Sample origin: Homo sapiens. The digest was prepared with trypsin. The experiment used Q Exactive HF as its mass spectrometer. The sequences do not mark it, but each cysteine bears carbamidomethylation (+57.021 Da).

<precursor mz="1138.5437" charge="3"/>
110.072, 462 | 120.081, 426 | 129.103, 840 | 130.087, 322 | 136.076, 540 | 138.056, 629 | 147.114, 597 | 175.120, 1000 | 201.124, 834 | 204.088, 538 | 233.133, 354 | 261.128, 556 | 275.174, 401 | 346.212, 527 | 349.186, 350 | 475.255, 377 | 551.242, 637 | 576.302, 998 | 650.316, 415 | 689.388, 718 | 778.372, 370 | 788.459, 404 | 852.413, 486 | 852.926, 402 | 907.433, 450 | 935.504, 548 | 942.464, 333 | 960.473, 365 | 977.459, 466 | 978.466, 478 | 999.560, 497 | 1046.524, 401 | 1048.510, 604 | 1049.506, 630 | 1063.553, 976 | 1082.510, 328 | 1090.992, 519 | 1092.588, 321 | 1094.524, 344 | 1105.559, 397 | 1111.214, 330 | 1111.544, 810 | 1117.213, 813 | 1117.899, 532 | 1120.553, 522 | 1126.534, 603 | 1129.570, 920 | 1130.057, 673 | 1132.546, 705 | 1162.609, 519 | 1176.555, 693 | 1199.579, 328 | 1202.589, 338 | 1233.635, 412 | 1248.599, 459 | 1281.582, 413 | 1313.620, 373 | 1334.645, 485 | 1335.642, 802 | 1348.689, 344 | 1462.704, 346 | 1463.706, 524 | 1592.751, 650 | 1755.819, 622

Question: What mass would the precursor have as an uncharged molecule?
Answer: 3412.609 Da, from (m/z − 1.00728) × 3.

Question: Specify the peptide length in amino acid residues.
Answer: Peptide length = 29 residues.

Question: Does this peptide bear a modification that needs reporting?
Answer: Yes, list oxidation on M17 and oxidation on M22.

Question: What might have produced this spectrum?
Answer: EVEGELERKELEFDTNM(ox)DAVQM(ox)VITEAQK, probability 99%

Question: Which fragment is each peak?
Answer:
- 576.302: y5
- 1063.553: y9
- 129.103: y1-H2O
- 201.124: a2
- 1117.213: precursor-CH4SO+++
- 689.388: y6
- 1132.546: precursor-H2O+++
- 1592.751: y14-NH3
- 147.114: y1
- 935.504: y8
- 346.212: y3
- 1162.609: y10
- 1090.992: b18++
- 999.560: y9-CH4SO
- 852.413: b14++
- 120.081: imm. F
- 788.459: y7
- 275.174: y2
- 1046.524: y9-NH3
- 475.255: y4
- 1348.689: y12
- 942.464: b8
- 130.087: y1-NH3

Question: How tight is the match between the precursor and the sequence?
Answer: The theoretical value, m/z 1138.5411, yields a relative error of +2.3 ppm.

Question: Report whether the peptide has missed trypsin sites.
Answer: Number missed: 2, directly after R8 and K9.

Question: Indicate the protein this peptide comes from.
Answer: Laminin subunit gamma-2 (LAMC2, Q13753), residues 1055 to 1083.

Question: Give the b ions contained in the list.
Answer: b8, b14 and b18.